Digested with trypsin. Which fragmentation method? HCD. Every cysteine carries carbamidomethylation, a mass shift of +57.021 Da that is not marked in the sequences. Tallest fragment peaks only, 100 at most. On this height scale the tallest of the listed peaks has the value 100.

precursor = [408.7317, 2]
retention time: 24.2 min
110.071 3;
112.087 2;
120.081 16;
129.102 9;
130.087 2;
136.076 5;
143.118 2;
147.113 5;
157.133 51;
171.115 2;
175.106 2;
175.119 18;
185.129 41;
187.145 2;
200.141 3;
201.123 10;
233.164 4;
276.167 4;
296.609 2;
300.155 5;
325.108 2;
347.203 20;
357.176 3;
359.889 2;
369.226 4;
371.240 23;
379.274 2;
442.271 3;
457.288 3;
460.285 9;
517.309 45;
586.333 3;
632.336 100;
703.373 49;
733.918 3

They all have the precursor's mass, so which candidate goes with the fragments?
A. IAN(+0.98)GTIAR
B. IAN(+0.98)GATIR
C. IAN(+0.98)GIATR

IAN(+0.98)GIATR, listed as C. The b and y ions that match come to 8 for A, 8 for B and 10 for C.

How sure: very high, 99%
Peaks accounted for:
112.09  imm R-NH3
143.12  int(GI-CO)
157.13  a2
171.12  int(GI)
175.12  y1
185.13  b2
276.17  y2
300.16  b3
347.20  y3
357.18  b4
460.29  y4
517.31  y5
632.34  y6
703.37  y7